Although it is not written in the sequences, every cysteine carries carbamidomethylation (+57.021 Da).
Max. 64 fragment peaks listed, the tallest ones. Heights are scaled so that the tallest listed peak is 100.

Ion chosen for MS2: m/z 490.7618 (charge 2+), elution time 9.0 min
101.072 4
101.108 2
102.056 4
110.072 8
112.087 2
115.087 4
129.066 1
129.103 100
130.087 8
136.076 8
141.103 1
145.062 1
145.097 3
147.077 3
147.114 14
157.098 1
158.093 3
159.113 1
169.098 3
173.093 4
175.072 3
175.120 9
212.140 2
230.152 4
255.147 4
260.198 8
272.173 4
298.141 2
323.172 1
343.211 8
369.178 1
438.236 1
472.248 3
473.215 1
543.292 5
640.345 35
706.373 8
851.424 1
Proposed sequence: (-17.03)-QTKPAEAPR
Probability: 99%
Mods: cyclisation to pyroglutamate on the N-terminus; Precursor error: +0.4 ppm; Explained intensity: 31%; Bonds covered: 5 of 8; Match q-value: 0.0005; Organism: Homo sapiens; Order not fixed by the main ion series: Q1-K3, A5-E6
Assigned peaks:
mz,ion
640.345,y6
175.120,y1
343.211,y3
543.292,y5
101.072,immonium Q
102.056,immonium E
255.147,y2-NH3
272.173,y2
158.093,y1-NH3
112.087,immonium R-NH3
101.108,immonium K
298.141,internal-PAE
438.236,b4
369.178,internal-PAEA
323.172,b3-H2O

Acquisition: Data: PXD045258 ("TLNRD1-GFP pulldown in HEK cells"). Origin (species): Homo sapiens. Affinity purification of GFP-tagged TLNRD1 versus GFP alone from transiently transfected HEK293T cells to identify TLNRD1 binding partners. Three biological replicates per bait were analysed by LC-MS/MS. Sample conditions: strain: HEK293T; material: cell lysate; genotype: transient expression of GFP; treatment: GFP bait (control); medium: DMEM with 10% fetal bovine serum; extract: GFP-Trap pulldown. Protein cleavage by trypsin. Acquisition details: instrument Orbitrap Fusion Lumos, fragmentation HCD.